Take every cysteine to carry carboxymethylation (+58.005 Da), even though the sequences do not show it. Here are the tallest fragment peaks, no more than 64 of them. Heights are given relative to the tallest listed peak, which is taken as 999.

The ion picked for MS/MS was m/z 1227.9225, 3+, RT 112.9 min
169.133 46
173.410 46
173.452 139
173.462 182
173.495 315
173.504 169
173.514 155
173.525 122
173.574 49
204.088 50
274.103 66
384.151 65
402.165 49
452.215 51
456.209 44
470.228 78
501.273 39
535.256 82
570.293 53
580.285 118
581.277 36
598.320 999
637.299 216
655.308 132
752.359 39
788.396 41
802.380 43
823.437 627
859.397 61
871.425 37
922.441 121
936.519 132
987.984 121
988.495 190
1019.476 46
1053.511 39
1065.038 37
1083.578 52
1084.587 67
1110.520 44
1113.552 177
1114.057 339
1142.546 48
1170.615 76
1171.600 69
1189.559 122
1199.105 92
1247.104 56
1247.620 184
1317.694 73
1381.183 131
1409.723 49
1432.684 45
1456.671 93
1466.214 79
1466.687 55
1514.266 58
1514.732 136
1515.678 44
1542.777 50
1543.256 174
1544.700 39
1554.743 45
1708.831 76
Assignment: TGDAGPVGPP(+15.99)GPP(+15.99)GPP(+15.99)GPPGPPSGGFDFSFLPQPPQEK (confidence 0.35)
Precursor neutral mass: 3680.746 Da
Interpreted peaks: b3 at 274.103 | b5-H2O at 384.151 | b5 at 402.165 | internal PPQE at 452.215 | y4 at 501.273 | internal PP(+15.99)GPP(+15.99)G at 535.256 | y5 at 598.320 | b8-H2O at 637.299 | b8 at 655.308 | b9 at 752.359 | y7 at 823.437 | b11 at 922.441 | y8 at 936.519 | y18++ at 987.984 | b12 at 1019.476 | y20++ at 1065.038 | y9 at 1083.578 | y9 13C at 1084.587 | y21++ at 1113.552 | y21++ 13C at 1114.057 | y10 at 1170.615 | b14 at 1189.559 | y24++ at 1247.104 | y11 at 1317.694 | y12 at 1432.684 | b17 at 1456.671

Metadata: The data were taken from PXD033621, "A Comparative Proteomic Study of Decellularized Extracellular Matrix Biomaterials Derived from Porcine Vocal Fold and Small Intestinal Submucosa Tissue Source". Biological source: Sus scrofa. Experimental condition: material: vocal fold; treatment: decellularized. Protease used: trypsin. Spectra from Orbitrap Fusion.